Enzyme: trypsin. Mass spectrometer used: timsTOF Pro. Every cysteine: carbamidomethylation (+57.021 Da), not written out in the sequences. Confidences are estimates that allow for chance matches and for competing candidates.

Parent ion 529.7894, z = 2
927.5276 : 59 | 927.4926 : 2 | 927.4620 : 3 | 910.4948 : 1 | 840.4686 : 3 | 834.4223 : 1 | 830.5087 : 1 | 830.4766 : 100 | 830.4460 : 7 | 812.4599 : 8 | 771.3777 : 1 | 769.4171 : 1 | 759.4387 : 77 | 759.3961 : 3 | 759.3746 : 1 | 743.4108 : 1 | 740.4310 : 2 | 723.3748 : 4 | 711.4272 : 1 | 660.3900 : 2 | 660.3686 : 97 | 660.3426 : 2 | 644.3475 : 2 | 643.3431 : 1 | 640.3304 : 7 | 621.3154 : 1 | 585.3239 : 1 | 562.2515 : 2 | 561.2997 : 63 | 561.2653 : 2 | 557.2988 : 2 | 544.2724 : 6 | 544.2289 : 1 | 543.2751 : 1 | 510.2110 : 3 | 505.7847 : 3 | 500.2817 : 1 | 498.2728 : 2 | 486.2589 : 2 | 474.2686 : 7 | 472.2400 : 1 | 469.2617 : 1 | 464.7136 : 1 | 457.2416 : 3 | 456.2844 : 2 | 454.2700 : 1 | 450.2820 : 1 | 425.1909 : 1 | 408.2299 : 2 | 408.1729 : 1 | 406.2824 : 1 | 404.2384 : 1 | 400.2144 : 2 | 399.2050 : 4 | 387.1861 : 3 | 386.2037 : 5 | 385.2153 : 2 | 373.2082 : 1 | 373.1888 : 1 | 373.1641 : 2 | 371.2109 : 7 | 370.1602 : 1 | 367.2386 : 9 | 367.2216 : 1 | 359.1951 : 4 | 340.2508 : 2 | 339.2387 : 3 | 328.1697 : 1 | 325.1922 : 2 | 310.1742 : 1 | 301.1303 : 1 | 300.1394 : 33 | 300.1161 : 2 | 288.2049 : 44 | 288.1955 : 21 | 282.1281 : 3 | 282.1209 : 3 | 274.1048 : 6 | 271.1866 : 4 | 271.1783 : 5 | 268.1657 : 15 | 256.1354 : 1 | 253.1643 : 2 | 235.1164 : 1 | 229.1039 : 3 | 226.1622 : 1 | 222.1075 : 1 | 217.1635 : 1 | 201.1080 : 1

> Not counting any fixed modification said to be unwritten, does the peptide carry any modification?
Nope.

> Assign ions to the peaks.
201.1080 [a2], 229.1039 [b2], 268.1657 [internal-PAV], 271.1783 [y2-NH3], 274.1048 [internal-SAD], 282.1281 [b3-H2O], 288.2049 [y2], 300.1394 [b3], 371.2109 [y7-H2O++], 385.2153 [y3-H2O], 386.2037 [y3-NH3], 387.1861 [internal-SADL], 399.2050 [b4], 454.2700 [internal-PAVVS], 457.2416 [y4-NH3], 474.2686 [y4], 498.2728 [b5], 544.2724 [y5-NH3], 561.2997 [y5], 643.3431 [y6-NH3], 660.3686 [y6], 759.4387 [y7], 771.3777 [b8], 812.4599 [y8-H2O], 830.4766 [y8], 910.4948 [y9-NH3], 927.5276 [y9]

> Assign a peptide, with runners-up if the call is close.
MPAVVSADLR, confident, 99%

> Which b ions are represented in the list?
b2, b3, b4, b5 and b8.

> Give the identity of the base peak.
The ion y8 accounts for m/z 830.4766: the last 8 residues (AVVSADLR), charge 1+.

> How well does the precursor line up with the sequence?
Calc. m/z 529.7868, error +4.9 ppm.

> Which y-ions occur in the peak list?
y2, y4, y5, y6, y7, y8 and y9.